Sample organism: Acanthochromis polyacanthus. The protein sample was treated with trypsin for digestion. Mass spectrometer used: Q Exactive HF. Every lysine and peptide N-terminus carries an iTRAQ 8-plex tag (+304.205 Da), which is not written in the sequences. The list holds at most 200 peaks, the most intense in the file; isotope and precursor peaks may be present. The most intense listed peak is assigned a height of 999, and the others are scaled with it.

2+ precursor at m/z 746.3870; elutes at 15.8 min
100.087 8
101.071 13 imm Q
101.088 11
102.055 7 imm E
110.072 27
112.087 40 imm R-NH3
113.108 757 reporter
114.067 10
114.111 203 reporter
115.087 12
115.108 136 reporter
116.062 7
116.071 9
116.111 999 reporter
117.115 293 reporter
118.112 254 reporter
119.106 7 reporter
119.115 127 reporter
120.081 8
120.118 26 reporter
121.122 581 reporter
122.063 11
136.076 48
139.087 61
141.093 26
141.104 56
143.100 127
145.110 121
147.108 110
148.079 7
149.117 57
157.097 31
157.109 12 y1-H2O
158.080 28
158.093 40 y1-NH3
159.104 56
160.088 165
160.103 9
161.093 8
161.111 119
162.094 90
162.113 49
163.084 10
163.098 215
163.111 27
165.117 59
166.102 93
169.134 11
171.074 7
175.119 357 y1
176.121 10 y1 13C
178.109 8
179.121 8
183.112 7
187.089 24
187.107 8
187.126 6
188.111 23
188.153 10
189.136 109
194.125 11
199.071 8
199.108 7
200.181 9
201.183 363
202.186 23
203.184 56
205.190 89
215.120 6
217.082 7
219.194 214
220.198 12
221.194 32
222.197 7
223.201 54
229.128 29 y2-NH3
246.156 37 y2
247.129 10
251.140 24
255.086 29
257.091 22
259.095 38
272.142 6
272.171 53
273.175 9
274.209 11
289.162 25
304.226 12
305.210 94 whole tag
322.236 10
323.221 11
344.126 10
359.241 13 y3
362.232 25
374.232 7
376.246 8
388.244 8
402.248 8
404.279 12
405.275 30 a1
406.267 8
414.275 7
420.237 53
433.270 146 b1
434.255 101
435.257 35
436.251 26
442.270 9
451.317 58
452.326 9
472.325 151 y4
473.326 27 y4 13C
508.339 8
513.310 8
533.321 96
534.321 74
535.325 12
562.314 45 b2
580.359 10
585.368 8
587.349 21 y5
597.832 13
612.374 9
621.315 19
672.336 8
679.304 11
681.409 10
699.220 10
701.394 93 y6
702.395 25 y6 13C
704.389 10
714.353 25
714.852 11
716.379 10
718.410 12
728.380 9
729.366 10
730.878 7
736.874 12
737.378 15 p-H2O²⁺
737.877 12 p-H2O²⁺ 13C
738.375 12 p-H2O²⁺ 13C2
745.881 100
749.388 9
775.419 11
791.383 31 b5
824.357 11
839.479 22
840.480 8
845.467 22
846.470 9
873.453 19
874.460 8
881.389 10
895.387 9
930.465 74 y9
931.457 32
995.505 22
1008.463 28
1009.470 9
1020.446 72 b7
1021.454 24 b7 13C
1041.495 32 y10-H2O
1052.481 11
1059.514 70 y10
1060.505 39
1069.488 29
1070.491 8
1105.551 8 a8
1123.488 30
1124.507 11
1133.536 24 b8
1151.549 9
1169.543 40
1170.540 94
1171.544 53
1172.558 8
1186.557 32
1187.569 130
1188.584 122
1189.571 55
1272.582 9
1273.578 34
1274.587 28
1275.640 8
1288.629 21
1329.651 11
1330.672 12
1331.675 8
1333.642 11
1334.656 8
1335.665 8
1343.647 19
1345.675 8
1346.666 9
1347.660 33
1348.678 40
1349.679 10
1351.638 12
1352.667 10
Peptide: QEGGDNDLLAR (prob. 99%)
Chemical formula: C54[13C]7H102N19[15N]O23 | Calculated monoisotopic mass: 1490.7632 Da | Bond coverage: 8 of 10